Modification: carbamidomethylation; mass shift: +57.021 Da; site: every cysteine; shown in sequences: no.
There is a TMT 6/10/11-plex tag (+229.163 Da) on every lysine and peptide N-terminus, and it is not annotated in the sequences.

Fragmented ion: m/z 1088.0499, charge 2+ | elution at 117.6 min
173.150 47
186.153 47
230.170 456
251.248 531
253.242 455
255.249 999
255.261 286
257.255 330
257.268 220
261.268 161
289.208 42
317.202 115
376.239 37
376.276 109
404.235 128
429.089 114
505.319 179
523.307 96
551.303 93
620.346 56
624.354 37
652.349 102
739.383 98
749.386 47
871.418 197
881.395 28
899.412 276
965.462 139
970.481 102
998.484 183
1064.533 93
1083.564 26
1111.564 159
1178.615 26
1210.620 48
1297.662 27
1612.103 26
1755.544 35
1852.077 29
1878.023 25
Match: SSFTSCVLVSEEDEK (almost certain)
Formula: C87[13C]8H153N19[15N]2O34S; Cleavages seen: 14 of 14; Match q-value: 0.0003; Precursor neutral mass: 2174.085 Da; Residues the ladder does not order: none
Labelled peaks: 376.276 -> y1 +K, 505.319 -> y2 +E, 620.346 -> y3 +D, 749.386 -> y4 +E, 965.462 -> y6 +SE, 1064.533 -> y7 +V, 317.202 -> b1 +S, 404.235 -> b2 +S, 551.303 -> b3 +F, 652.349 -> b4 +T, 739.383 -> b5 +S, 899.412 -> b6 +C, 998.484 -> b7 +V, 1111.564 -> b8 +L, 1210.620 -> b9 +V, 1297.662 -> b10 +S, 881.395 -> b6-H2O, 289.208 -> a1, 376.239 -> a2, 523.307 -> a3, 624.354 -> a4, 871.418 -> a6, 970.481 -> a7, 1083.564 -> a8, 230.170 -> whole tag

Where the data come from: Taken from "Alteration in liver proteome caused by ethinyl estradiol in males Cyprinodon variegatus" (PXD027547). Origin (species): Cyprinodon variegatus. Conditions of this sample: run type: fraction series; material: liver; sex: male; TMT mix: 5 ethinyl estradiol 100 ng/L pools and 5 solvent control (DMSO) pools; time: 7 days exposure. Proteins were cut into peptides with trypsin. The data come from LTQ Orbitrap Elite.